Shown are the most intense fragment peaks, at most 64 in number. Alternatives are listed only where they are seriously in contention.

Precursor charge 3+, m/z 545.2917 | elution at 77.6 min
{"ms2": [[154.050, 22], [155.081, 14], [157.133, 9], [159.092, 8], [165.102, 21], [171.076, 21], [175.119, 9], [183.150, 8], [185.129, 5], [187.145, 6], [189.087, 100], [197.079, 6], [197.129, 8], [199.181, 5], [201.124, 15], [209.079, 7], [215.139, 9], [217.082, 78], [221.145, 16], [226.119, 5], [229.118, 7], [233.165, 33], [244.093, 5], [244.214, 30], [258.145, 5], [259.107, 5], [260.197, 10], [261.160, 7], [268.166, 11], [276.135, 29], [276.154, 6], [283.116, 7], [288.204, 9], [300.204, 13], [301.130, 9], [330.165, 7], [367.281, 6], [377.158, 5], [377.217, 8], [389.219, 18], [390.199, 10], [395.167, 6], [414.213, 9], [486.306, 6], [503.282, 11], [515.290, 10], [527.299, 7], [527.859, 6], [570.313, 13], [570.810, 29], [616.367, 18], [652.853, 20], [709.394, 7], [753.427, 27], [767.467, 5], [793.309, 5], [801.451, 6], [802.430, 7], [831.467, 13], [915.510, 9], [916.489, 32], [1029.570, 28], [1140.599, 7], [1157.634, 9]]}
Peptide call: SELFQLYHLLNEK, very strong
PTMs: none | Theoretical neutral mass: 1632.8512 Da | Bond coverage: 10 of 12 | Protein: AMP deaminase (EHI_029100, C4M4W7) | Organism: Entamoeba histolytica
Fragment annotation: 276.154 y2, 390.199 y3, 503.282 y4, 616.367 y5, 753.427 y6, 377.217 y6^2+, 916.489 y7, 1029.570 y8, 515.290 y8^2+, 1157.634 y9, 652.853 y10^2+, 709.394 y11^2+, 217.082 b2, 330.165 b3, 258.145 y2-H2O, 1140.599 y9-NH3, 570.313 y9-H2O^2+, 570.810 y9-NH3^2+, 189.087 a2, 233.165 internal LF-CO, 244.093 internal NE, 261.160 internal LF, 276.135 internal FQ, 301.130 internal YH, 389.219 internal LFQ, 414.213 internal LYH, 527.299 internal LYHL

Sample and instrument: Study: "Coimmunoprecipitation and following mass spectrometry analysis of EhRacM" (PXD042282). The biological source of the sample is Entamoeba histolytica HM-1:IMSS. Sample details: strain: HM-1:IMSS; material: trophozoites; genotype: HA-EhRacM overexpression; treatment: DSP crosslinking; medium: BIS medium; extract: anti-HA co-immunoprecipitation eluate. Enzymatic digestion was performed using trypsin. MS/MS acquired on Orbitrap Fusion Lumos.